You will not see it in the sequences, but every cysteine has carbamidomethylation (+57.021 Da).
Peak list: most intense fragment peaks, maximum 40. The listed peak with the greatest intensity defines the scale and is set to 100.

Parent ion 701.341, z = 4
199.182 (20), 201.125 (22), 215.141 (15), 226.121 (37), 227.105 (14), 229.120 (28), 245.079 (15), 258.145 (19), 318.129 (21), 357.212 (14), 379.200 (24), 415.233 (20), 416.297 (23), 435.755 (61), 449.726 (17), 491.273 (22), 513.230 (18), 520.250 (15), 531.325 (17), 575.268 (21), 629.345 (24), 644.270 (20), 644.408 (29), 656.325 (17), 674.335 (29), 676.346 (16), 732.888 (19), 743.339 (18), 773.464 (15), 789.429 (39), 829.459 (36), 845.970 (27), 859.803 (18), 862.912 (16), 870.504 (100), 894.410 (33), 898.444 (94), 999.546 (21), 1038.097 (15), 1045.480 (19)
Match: TTDVTGVVELPQGTEMVM[Oxidation]PGDHITMK, highly likely or TTDVTGVVELPQGTEM[Oxidation]VMPGDHITMK, less likely
The site of the modification is ambiguous.
Elemental formula: C118H196N30O42S3 | Explained intensity: 37% | Cleavages seen: 8 of 25 | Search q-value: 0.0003 | Source protein: Elongation factor Tu (tuf, A3DJ00) | Taxon: Acetivibrio thermocellus | Observed mass: 2801.335 Da
Ions assigned for the leading candidate:
199.182 20 n/a
201.125 22 n/a
215.141 15 n/a
226.121 37 n/a
227.105 14 n/a
229.120 28 n/a
245.079 15 n/a
258.145 19 internal VTG
318.129 21 b3
357.212 14 internal VTGV
379.200 24 y3
415.233 20 n/a
416.297 23 n/a
435.755 61 n/a
449.726 17 y8++
491.273 22 n/a
513.230 18 internal PQGTE
520.250 15 internal PGDHI
531.325 17 n/a
575.268 21 b6
629.345 24 y5
644.270 20 internal PQGTEM
644.408 29 n/a
656.325 17 b7-H2O
674.335 29 b7
676.346 16 n/a
732.888 19 n/a
743.339 18 n/a
773.464 15 n/a
789.429 39 n/a
829.459 36 n/a
845.970 27 n/a
859.803 18 n/a
862.912 16 n/a
870.504 100 n/a
894.410 33 y16++
898.444 94 y8
999.546 21 n/a
1038.097 15 n/a
1045.480 19 y9

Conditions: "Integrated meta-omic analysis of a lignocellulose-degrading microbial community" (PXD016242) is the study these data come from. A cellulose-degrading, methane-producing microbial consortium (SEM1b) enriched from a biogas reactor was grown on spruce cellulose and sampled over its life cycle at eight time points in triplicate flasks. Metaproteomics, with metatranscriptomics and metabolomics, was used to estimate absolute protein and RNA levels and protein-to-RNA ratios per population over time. Conditions of this sample: organism: SEM1b microbial consortium (Ruminiclostridium thermocellum, Coprothermobacter proteolyticus, Methanothermobacter thermautotrophicus and others); material: cells from culture; medium: spruce cellulose medium; time: 13 h. The proteins were cleaved with trypsin. Instrument: Q Exactive; fragmentation: HCD.